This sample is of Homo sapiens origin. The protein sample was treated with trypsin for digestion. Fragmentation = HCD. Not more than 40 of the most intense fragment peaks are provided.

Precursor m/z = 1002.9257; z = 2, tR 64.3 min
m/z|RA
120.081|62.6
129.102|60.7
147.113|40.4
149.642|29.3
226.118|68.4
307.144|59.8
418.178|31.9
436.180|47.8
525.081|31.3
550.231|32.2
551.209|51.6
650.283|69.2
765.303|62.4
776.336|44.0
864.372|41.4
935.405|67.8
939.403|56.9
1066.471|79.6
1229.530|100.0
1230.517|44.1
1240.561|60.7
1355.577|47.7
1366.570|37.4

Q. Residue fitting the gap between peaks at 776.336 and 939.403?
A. The residue matching the gap of 163.067 is tyrosine (Y), residue mass 163.063.

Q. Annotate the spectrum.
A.
120.08  Imm-F
129.10  y1-H2O+
147.11  y1+
307.14  y2+
418.18  y3-H2O+
436.18  y3+
550.23  b5-H2O+
551.21  y4+
650.28  y5+
765.30  y6+
776.34  b7+
864.37  y7+
935.41  y8+
939.40  b8+
1066.47  y9+
1229.53  y10+
1240.56  b11+
1355.58  b12+
1366.57  y11+

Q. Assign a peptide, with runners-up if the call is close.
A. FTGFDAHYMAVDVDEC[+57.0215]K
ID confidence: near certain, 99%

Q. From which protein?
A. Mannan-binding lectin serine protease 1 (MASP1, P48740), residues 128 to 144.

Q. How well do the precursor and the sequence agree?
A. Theoretical m/z 1002.9270; mass error -1.2 ppm.

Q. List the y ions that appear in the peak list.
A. y1, y2, y3, y4, y5, y6, y7, y8, y9, y10 and y11.

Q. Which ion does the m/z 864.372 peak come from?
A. Peak at m/z 864.372, assigned y7+: the last 7 residues (VDVDECK), charge 1+.